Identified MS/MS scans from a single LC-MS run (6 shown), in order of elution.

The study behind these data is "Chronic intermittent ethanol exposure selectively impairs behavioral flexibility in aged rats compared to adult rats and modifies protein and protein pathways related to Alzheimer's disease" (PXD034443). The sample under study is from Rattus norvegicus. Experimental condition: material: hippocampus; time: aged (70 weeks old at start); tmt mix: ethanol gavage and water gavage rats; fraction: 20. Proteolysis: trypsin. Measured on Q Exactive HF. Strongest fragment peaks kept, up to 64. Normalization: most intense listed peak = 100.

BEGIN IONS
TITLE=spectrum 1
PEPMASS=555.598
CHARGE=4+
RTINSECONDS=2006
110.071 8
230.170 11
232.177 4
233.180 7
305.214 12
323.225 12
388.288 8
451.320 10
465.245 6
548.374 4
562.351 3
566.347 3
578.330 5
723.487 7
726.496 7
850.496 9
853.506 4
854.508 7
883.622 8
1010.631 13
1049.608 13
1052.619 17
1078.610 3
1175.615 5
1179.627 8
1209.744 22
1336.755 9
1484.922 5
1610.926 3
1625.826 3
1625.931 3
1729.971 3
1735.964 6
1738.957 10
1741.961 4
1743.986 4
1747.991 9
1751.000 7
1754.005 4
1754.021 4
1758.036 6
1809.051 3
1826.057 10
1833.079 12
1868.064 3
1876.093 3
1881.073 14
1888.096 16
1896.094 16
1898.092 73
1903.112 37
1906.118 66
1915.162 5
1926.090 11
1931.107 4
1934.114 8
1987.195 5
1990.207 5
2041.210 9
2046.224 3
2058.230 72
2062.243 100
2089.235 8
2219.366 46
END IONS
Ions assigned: y1 = 451.32 | y2 = 883.62 | y5 = 1209.74 | b1 = 465.25 | b2 = 578.33 | b3 = 1010.63 | b6 = 1336.76 | prec = 2219.37 | tag ion = 305.21
Suggested sequence: [TMTpro]-C[Carbamidomethyl]IK[TMTpro]PNDK[TMTpro]K[TMTpro]
Reliability: 90%

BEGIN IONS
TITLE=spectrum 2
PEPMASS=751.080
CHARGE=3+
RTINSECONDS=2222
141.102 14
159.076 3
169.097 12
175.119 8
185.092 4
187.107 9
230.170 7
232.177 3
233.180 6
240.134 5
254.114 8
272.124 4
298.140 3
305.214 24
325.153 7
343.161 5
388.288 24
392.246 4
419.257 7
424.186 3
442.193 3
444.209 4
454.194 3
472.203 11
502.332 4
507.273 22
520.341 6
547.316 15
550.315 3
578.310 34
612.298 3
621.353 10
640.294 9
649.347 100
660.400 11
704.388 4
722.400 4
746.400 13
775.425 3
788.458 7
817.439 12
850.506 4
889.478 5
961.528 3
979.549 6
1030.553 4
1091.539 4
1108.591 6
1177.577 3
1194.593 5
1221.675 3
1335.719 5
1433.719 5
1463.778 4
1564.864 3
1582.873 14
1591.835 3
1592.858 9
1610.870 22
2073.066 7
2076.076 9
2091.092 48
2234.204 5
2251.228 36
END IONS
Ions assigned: y1 = 175.12 | y4 = 850.51 | y5 = 979.55 | y6 = 1108.59 | y7 = 1221.68 | y8 = 1335.72 | y9 = 1463.78 | y10 = 1591.84 | b1 = 419.26 | b2 = 547.32 | b3 = 660.40 | b4 = 788.46 | b6 = 1030.55 | prec = 2251.23 | tag ion = 305.21
Suggested sequence: [TMTpro]-NQLQQNIEENK[TMTpro]ER
Reliability: 90%

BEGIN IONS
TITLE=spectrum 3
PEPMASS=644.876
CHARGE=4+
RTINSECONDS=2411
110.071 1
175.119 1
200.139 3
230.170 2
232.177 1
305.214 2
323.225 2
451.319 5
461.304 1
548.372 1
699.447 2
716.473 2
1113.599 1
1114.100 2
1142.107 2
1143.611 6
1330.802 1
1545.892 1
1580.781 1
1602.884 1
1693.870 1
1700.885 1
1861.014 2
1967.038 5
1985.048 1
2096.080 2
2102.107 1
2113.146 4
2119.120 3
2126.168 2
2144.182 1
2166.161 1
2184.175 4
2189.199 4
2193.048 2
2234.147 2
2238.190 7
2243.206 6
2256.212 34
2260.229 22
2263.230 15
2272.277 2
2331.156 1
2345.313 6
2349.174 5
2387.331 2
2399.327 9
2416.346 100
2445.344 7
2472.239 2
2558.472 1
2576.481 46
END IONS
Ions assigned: y1 = 451.32 | y6 = 1330.80 | y8 = 1545.89 | y11 = 1861.01 | b2 = 461.30 | b4 = 716.47 | b12 = 1580.78 | b13 = 1693.87 | b14 = 2126.17 | b4-NH3 = 699.45 | prec = 2576.48 | tag ion = 305.21
Suggested sequence: [TMTpro]-GVVRPSMSQC[Carbamidomethyl]SSLK[TMTpro]K[TMTpro]
Reliability: 90%

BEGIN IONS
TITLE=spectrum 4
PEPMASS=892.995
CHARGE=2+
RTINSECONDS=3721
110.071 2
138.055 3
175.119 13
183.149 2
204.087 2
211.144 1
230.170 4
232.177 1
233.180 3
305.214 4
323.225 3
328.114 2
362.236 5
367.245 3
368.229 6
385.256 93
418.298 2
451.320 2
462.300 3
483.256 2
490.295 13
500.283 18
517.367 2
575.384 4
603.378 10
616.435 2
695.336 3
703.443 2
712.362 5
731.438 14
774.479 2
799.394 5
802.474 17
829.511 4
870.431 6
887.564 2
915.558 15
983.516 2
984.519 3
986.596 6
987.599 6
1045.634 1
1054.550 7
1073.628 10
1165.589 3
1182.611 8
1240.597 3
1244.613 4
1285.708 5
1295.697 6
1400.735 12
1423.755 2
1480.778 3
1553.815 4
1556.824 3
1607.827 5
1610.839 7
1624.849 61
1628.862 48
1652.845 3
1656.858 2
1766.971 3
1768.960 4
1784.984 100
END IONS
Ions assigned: y1 = 175.12 | y3 = 385.26 | y4 = 500.28 | y6 = 712.36 | y7 = 799.39 | y8 = 870.43 | y9 = 983.52 | y10 = 1054.55 | y11 = 1182.61 | y12 = 1295.70 | y13 = 1423.76 | b1 = 362.24 | b2 = 490.30 | b3 = 603.38 | b4 = 731.44 | b5 = 802.47 | b6 = 915.56 | b7 = 986.60 | b8 = 1073.63 | b10 = 1285.71 | b11 = 1400.74 | y3-H2O = 367.25 | y3-NH3 = 368.23 | y4-NH3 = 483.26 | y6-NH3 = 695.34 | y11-NH3 = 1165.59 | a2 = 462.30 | a3 = 575.38 | a4 = 703.44 | a5 = 774.48 | a6 = 887.56 | a8 = 1045.63 | prec = 1784.98 | internal PI-CO = 183.15 | internal PI = 211.14 | internal PDD = 328.11 | tag ion = 305.21 | y9 isotope = 984.52 | b7 isotope = 987.60
Suggested sequence: [TMTpro]-GQIQALASPDDPIR
Reliability: 99%

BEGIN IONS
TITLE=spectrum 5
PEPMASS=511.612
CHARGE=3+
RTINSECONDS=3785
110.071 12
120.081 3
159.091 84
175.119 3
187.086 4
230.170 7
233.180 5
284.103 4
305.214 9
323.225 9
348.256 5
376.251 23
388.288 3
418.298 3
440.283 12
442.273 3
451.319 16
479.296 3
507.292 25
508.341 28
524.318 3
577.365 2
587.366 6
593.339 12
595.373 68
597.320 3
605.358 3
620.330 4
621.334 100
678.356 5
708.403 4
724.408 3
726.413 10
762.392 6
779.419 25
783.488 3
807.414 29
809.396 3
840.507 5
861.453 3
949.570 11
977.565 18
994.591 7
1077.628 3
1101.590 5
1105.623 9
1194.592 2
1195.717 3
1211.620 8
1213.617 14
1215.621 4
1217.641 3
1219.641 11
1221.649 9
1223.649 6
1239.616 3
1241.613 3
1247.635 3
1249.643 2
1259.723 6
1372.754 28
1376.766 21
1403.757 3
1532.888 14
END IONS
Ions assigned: y1 = 451.32 | y2 = 508.34 | y3 = 595.37 | y4 = 726.41 | b1 = 376.25 | b2 = 507.29 | b3 = 621.33 | b4 = 807.41 | y3-H2O = 577.37 | y4-H2O = 708.40 | a1 = 348.26 | a2 = 479.30 | a3 = 593.34 | a4 = 779.42 | imm W = 159.09 | tag ion = 305.21
Suggested sequence: [TMTpro]-AMNWMSGK[TMTpro]
Reliability: 99%

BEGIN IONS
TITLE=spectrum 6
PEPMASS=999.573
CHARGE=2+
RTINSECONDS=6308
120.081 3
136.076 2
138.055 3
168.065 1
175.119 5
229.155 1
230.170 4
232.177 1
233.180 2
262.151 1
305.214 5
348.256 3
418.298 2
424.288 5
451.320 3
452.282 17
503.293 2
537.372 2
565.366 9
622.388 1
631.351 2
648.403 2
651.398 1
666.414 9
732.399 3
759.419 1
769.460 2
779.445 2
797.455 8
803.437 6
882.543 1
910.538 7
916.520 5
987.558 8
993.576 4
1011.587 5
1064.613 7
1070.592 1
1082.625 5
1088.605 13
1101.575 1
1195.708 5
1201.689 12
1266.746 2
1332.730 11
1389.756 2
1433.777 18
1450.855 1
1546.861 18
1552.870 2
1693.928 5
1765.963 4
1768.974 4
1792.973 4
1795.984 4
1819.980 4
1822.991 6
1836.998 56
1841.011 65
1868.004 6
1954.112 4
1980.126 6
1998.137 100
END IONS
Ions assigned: y1 = 175.12 | y2 = 262.15 | y5 = 503.29 | y6 = 631.35 | y7 = 732.40 | y8 = 803.44 | y9 = 916.52 | y10 = 987.56 | y11 = 1088.61 | y12 = 1201.69 | y13 = 1332.73 | y14 = 1433.78 | y15 = 1546.86 | b1 = 452.28 | b2 = 565.37 | b3 = 666.41 | b4 = 797.46 | b5 = 910.54 | b6 = 1011.59 | b7 = 1082.63 | b8 = 1195.71 | b9 = 1266.75 | b12 = 1552.87 | y11-H2O = 1070.59 | b3-H2O = 648.40 | b4-H2O = 779.45 | b6-H2O = 993.58 | b7-H2O = 1064.61 | a1 = 424.29 | a2 = 537.37 | a4 = 769.46 | a5 = 882.54 | prec = 1998.14 | imm F = 120.08 | tag ion = 305.21
Suggested sequence: [TMTpro]-FLTMLTAIATQGAISR
Reliability: 99%